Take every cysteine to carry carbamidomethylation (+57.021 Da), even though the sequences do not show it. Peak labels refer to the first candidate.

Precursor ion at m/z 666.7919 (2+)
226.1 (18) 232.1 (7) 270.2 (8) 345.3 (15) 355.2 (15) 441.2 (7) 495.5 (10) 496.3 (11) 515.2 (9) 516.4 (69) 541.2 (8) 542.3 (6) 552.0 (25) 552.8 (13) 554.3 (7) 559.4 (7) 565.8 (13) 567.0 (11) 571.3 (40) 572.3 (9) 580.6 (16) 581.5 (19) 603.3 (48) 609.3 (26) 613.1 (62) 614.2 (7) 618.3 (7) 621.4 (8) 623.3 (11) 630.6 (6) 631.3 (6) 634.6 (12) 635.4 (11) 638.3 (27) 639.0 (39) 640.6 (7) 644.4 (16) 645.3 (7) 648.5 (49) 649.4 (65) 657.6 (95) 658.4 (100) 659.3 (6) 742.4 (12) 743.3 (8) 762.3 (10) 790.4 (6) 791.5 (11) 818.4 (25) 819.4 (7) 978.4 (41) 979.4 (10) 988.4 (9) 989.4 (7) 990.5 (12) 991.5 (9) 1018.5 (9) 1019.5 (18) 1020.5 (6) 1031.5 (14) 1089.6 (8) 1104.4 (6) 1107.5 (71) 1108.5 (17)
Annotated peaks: 232.1 (y2 +GR); 345.3 (y3 +L); 571.3 (y5 +PE); 658.4 (y6 +S); 818.4 (y7 +C); 978.4 (y8 +C); 1107.5 (y9 +E); 618.3 (y10(2+) +Q); 226.1 (b2 +PQ); 355.2 (b3 +E); 515.2 (b4 +C); 762.3 (b6 +CS); 988.4 (b8 +PE); 1089.6 (y9-H2O); 657.6 (precursor-H2O(2+)); 572.3 (y5 iso1); 659.3 (y6 iso1); 819.4 (y7 iso1); 979.4 (y8 iso1); 989.4 (b8 iso1); 1108.5 (y9 iso1)
Peptide matches:
  PQECCSPELGR | high, 99%
PTMs: only the fixed ones
Chemical formula: C52H85N17O20S2
Theoretical neutral mass: 1331.5598 Da
Precursor mass error: +7.1 ppm
Explained intensity: 41%
Bonds covered: 8 of 10
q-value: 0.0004
Termini: one end was not made by the enzyme

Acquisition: Sample details: run type: standard; material: synthetic tryptic peptide pool. Instrument: Orbitrap Fusion ETD, CID. Fragment tolerance: 0.5 m/z. No biological sample was used; the peptides were synthesised.